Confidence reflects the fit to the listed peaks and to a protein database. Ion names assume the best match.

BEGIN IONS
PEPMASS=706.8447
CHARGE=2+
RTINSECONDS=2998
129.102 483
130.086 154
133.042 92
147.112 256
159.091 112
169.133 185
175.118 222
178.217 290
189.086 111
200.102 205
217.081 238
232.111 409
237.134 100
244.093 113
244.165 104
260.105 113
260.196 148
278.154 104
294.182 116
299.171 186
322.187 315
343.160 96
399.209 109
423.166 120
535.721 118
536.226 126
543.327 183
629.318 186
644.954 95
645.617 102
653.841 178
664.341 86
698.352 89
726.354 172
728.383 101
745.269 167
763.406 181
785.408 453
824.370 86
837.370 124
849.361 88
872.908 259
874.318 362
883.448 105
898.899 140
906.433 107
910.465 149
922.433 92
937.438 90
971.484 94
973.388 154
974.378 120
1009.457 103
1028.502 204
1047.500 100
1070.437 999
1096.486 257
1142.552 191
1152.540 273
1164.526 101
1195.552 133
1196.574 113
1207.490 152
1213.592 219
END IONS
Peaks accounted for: W immonium = 159.09, y1 = 175.12, b2 = 200.10, y3 = 399.21, y5 = 629.32, y6 = 728.38, y7 = 785.41, y8 = 971.48, y9 = 1028.50, y10 = 1142.55, y11 = 1213.59
Rank 1: AQANGWGVMVSHR (prob. 99%)
Calculated monoisotopic mass: 1411.6779 Da
Error: -2.2 ppm
Intensity explained: 18%
From protein: Alpha-enolase (ENO1, P06733)
Species: Homo sapiens
Measured neutral mass: 1411.675 Da
Order not fixed by the main ion series: A1-Q2, M9-V10, S11-H12

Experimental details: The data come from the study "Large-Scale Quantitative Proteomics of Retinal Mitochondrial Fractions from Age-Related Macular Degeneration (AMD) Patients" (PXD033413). The origin of the sample is Homo sapiens. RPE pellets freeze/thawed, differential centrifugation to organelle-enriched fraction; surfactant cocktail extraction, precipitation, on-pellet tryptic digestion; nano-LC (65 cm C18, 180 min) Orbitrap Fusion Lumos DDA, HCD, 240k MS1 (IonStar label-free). The sample: material: retinal pigment epithelium, organelle-enriched fraction; clinical group: early AMD (Minnesota Grading System stage 2). Protease for the digest: trypsin. The mass spectrometer was Orbitrap Fusion Lumos.